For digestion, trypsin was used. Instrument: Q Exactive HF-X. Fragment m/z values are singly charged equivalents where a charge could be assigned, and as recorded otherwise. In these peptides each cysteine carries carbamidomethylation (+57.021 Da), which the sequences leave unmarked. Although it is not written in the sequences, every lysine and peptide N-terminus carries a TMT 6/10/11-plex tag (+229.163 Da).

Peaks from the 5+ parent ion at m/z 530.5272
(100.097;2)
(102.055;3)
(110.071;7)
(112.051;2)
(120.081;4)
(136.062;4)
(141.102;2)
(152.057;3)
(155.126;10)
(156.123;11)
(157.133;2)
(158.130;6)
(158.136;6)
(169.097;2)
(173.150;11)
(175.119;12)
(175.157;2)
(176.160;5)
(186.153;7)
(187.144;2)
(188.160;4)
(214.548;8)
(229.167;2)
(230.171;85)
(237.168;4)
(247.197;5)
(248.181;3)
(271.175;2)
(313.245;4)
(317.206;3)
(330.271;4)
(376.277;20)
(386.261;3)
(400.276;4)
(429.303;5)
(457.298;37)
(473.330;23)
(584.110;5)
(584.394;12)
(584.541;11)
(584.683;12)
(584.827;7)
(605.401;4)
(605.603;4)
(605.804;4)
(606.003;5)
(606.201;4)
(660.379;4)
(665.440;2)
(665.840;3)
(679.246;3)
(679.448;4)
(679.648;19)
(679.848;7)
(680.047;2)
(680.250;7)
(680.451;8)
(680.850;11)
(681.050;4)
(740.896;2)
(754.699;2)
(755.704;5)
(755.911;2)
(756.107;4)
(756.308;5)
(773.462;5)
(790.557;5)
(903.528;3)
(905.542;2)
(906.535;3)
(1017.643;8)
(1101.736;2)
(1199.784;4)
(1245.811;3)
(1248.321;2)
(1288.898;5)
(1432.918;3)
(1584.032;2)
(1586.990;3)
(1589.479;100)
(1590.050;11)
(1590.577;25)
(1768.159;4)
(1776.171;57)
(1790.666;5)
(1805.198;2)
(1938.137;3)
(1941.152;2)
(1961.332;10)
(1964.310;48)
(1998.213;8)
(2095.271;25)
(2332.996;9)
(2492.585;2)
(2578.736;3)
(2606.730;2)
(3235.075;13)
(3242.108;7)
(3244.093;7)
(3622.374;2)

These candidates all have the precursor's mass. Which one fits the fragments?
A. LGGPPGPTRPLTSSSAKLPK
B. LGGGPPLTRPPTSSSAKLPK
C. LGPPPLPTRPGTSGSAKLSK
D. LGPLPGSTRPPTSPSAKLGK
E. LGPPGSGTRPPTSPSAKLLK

Answer: A

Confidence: 99%
Explained peaks:
230.171 → cleaved tag
457.298 → b3
2095.271 → y16
473.330 → y2
376.277 → y1
1998.213 → y15
429.303 → a3
237.168 → y2^2
400.276 → b2
1586.990 → y11
906.535 → b8
1101.736 → y6